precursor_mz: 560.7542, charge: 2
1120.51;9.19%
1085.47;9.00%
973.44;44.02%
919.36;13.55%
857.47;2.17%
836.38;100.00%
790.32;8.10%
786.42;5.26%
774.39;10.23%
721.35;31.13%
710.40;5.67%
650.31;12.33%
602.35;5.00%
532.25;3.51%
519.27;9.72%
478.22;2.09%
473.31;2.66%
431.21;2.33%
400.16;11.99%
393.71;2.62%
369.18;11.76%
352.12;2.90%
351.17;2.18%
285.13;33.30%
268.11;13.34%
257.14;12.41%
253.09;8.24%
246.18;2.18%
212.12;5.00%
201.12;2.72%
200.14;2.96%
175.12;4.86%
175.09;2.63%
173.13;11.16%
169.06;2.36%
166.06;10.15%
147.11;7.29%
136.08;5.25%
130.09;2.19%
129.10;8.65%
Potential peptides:
* FHDAMAAMAR - 0.99
PTMs: none
Elemental formula: C47H73N15O13S2
Monoisotopic mass: 1119.4954 Da
Bonds covered: 6 of 9
Measured neutral mass: 1119.494 Da
Residues the ladder does not order: A6-A9
Peaks accounted for: y1+ at 175.12, y5+ at 519.27, y6+ at 650.31, y7+ at 721.35, y8+ at 836.38, y9+ at 973.44, b2+ at 285.13, b3+ at 400.16, y4-NH3+ at 431.21, y9-H2O++ at 478.22, a2+ at 257.14, p+ at 1120.51, internal HD at 253.09

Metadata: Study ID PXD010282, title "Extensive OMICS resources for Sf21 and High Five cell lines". Species listed for the study: Spodoptera frugiperda and Trichoplusia ni. Experimental condition: strain: High Five; material: cells; extract: tryptic peptides, high pH reversed-phase prefractionated; method: MaxQuant Andromeda peak list, HCD FTMS. Proteins were digested with trypsin. The software merged each recognised isotope cluster into one peak at charge 1.